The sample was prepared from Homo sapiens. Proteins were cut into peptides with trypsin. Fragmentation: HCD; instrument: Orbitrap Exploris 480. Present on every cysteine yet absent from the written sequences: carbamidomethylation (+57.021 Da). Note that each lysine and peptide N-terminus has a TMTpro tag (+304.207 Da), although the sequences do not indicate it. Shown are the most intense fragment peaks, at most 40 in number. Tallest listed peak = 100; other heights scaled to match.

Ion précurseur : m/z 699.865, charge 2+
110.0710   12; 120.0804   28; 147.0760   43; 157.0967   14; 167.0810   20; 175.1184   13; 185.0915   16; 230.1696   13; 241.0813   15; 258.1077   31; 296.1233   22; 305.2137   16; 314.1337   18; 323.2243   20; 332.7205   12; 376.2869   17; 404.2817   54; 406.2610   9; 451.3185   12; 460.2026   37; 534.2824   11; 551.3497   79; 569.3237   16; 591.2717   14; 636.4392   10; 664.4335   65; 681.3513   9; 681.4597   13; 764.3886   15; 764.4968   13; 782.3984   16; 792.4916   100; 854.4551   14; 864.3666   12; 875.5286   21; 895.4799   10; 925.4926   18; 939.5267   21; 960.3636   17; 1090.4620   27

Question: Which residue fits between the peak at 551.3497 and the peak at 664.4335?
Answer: The gap comes to 113.0838. The residue that fits is leucine or isoleucine (L/I), residue mass 113.0841.

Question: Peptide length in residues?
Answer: 9 residues in total.

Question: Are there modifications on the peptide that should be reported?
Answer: Yes. Modification list: oxidation on M5.

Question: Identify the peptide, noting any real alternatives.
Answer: VFLQM(ox)PSEQ (prob. 0.99)

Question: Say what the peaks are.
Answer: 147.0760 [y1 +Q]; 460.2026 [y4 +PSE]; 404.2817 [b1 +V]; 551.3497 [b2 +F]; 664.4335 [b3 +L]; 792.4916 [b4 +Q]; 939.5267 [b5 +M(ox)]; 258.1077 [y2-H2O]; 875.5286 [b5-CH4SO]; 376.2869 [a1]; 636.4392 [a3]; 764.4968 [a4]; 157.0967 [internal PS-CO]; 167.0810 [internal PS-H2O]; 185.0915 [internal PS]; 296.1233 [internal PSE-H2O]; 314.1337 [internal PSE]; 120.0804 [imm(F)]; 305.2137 [cleaved tag]

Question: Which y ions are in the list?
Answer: y1 and y4.

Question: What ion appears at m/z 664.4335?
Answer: m/z: 664.4335 | Ion: b3 | Description: the first 3 residues (VFL), charge 1+

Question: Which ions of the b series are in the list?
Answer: b1, b2, b3, b4 and b5.

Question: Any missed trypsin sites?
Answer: No, none.